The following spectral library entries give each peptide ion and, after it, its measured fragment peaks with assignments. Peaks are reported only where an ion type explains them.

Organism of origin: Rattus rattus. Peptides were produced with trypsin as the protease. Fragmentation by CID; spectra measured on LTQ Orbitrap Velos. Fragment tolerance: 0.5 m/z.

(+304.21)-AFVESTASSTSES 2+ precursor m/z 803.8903
[322.2, 0.26] = y3
[376.3, 0.43] = b1
[510.3, 0.10] = y5
[523.4, 0.30] = b2
[597.1, 0.33] = y6
[622.4, 0.74] = b3
[650.3, 0.12] = y7-18
[751.5, 0.86] = b4
[769.6, 0.13] = y8
[838.6, 0.16] = b5
[856.6, 0.39] = y9
[939.7, 0.23] = b6
[992.7, 0.11] = b7-18
[1010.7, 1.00] = b7
[1011.7, 0.20] = b7 iso1
[1079.7, 0.13] = b8-18
[1084.7, 0.12] = y11
[1097.7, 0.50] = b8
[1098.7, 0.11] = b8 iso1
[1166.7, 0.34] = b9-18
[1184.8, 0.17] = b9
[1231.7, 0.21] = y12
[1232.7, 0.09] = y12 iso1
[1285.8, 0.59] = b10
[1372.8, 0.18] = b11
Probability: 0.99

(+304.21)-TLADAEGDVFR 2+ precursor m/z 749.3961
[305.3, 0.06] = y2-17
[322.3, 0.05] = y2
[388.4, 0.23] = y7-18^2
[404.4, 0.04] = y3-17
[406.4, 0.13] = b1
[421.4, 0.50] = y3
[422.4, 0.10] = y3 iso1
[501.4, 0.09] = b2-18
[519.4, 0.16] = b2
[572.4, 0.04] = b3-18
[590.5, 0.16] = b3
[593.4, 0.37] = y5
[594.4, 0.10] = y5 iso1
[687.5, 0.16] = b4-18
[705.5, 0.60] = b4
[706.5, 0.14] = b4 iso1
[722.5, 0.10] = y6
[776.5, 0.11] = b5
[793.5, 1.00] = y7
[794.5, 0.33] = y7 iso1
[887.6, 0.04] = b6-18
[905.6, 0.19] = b6
[906.6, 0.07] = b6 iso1
[908.5, 0.28] = y8
[909.5, 0.10] = y8 iso1
[962.6, 0.04] = b7
[979.5, 0.40] = y9
[980.5, 0.17] = y9 iso1
[1059.6, 0.13] = b8-18
[1077.6, 0.39] = b8
[1078.6, 0.19] = b8 iso1
[1092.6, 0.38] = y10
[1093.6, 0.19] = y10 iso1
[1176.6, 0.13] = b9
[1295.7, 0.04] = a10
[1323.7, 0.04] = b10
Probability: 0.99

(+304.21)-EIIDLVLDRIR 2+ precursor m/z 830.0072
[288.2, 0.09] = y2
[426.4, 0.03] = y3-18
[427.3, 0.05] = y3-17
[434.3, 0.33] = b1
[435.3, 0.03] = b1 iso1
[444.3, 0.25] = y3
[445.4, 0.04] = y3 iso1
[519.4, 0.05] = a2
[547.3, 0.18] = b2
[548.3, 0.03] = b2 iso1
[613.5, 0.04] = y10^2
[632.5, 0.03] = a3
[654.4, 0.03] = y5-18
[660.5, 0.13] = b3
[753.5, 0.03] = y6-18
[775.5, 1.00] = b4
[776.5, 0.22] = b4 iso1
[866.6, 0.62] = y7-18
[884.6, 0.37] = y7
[885.6, 0.17] = y7 iso1
[888.6, 0.11] = b5
[889.6, 0.03] = b5 iso1
[981.7, 0.05] = y8-18
[987.7, 0.11] = b6
[988.6, 0.04] = b6 iso1
[999.7, 0.03] = y8
[1094.6, 0.04] = y9-18
[1095.7, 0.05] = y9-17
[1100.7, 0.04] = b7
[1207.8, 0.05] = y10-18
[1215.7, 0.27] = b8
[1216.7, 0.14] = b8 iso1
[1225.8, 0.04] = y10
[1354.8, 0.03] = b9-17
[1484.9, 0.04] = b10
[1485.9, 0.03] = b10 iso1
Probability: 0.99

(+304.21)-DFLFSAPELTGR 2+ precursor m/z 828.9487
[420.3, 1.00] = b1
[421.4, 0.09] = b1 iso1
[446.3, 0.22] = y4
[539.3, 0.19] = a2
[567.3, 0.47] = b2
[568.3, 0.12] = b2 iso1
[652.5, 0.21] = a3
[655.4, 0.06] = y6-17
[672.4, 0.58] = y6
[673.5, 0.13] = y6 iso1
[680.5, 0.64] = b3
[681.5, 0.17] = b3 iso1
[743.5, 0.29] = y7
[744.5, 0.10] = y7 iso1
[799.6, 0.15] = a4
[896.6, 0.24] = b5-18
[897.6, 0.07] = b5-18 iso1
[914.6, 0.18] = b5
[915.5, 0.06] = b5 iso1
[967.7, 0.24] = b6-18
[968.6, 0.09] = b6-18 iso1
[977.6, 0.95] = y9
[978.6, 0.40] = y9 iso1
[985.6, 0.20] = b6
[986.6, 0.10] = b6 iso1
[1054.6, 0.08] = a7
[1090.7, 0.52] = y10
[1091.7, 0.34] = y10 iso1
[1211.6, 0.15] = b8
[1212.7, 0.07] = b8 iso1
[1237.7, 0.93] = y11
[1238.7, 0.63] = y11 iso1
[1324.8, 0.05] = b9
Probability: 0.99

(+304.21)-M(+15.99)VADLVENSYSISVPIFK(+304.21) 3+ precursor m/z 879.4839
[451.4, 0.03] = y1
[598.4, 0.05] = y2
[622.5, 0.03] = b3
[631.6, 0.11] = b9-18^2
[640.5, 0.11] = b9^2
[713.2, 0.16] = b10-18^2
[756.7, 0.17] = b11-18^2
[808.6, 1.00] = y4
[809.6, 0.44] = y4 iso1
[813.3, 0.20] = b12-18^2
[850.7, 0.07] = b5
[906.4, 0.25] = b14-18^2
[907.7, 0.08] = y5
[949.6, 0.15] = b6
[976.7, 0.03] = y6-18
[994.7, 0.10] = y6
[995.7, 0.06] = y6 iso1
[1078.7, 0.06] = b7
[1079.6, 0.03] = b7 iso1
[1192.6, 0.02] = b8
[1279.7, 0.04] = b9
[1442.7, 0.02] = b10
[1443.7, 0.02] = b10 iso1
Probability: 0.99

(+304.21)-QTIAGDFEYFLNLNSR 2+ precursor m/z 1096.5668
[405.4, 0.04] = a1
[433.3, 0.32] = b1
[489.3, 0.05] = y4
[516.3, 0.21] = b2-18
[534.3, 0.18] = b2
[603.4, 0.17] = y5
[619.4, 0.08] = a3
[629.4, 0.16] = b3-18
[630.6, 0.05] = b3-18 iso1
[647.5, 0.25] = b3
[648.5, 0.05] = b3 iso1
[716.5, 0.12] = y6
[717.5, 0.05] = y6 iso1
[718.5, 0.21] = b4
[775.6, 0.06] = b5
[863.6, 0.23] = y7
[864.7, 0.06] = y7 iso1
[872.7, 0.05] = b6-18
[873.6, 0.05] = b6-17
[890.6, 0.56] = b6
[891.6, 0.13] = b6 iso1
[1026.6, 0.42] = y8
[1027.7, 0.15] = y8 iso1
[1037.6, 0.08] = b7
[1155.7, 0.15] = y9
[1156.7, 0.07] = y9 iso1
[1166.7, 0.18] = b8
[1167.7, 0.08] = b8 iso1
[1285.6, 0.10] = y10-17
[1302.7, 1.00] = y10
[1303.7, 0.51] = y10 iso1
[1329.7, 0.17] = b9
[1330.7, 0.05] = b9 iso1
[1417.7, 0.14] = y11
[1418.7, 0.08] = y11 iso1
[1457.7, 0.06] = y12-17
[1474.7, 0.56] = y12
[1475.7, 0.35] = y12 iso1
[1528.7, 0.06] = y13-17
[1545.7, 0.68] = y13
[1546.7, 0.49] = y13 iso1
[1589.8, 0.09] = b11
[1590.8, 0.07] = b11 iso1
[1658.8, 0.30] = y14
[1659.8, 0.21] = y14 iso1
[1703.9, 0.07] = b12
[1742.8, 0.06] = y15-17
[1759.9, 0.59] = y15
[1760.9, 0.58] = y15 iso1
[1817.0, 0.05] = b13
[1818.1, 0.07] = b13 iso1
Probability: 0.99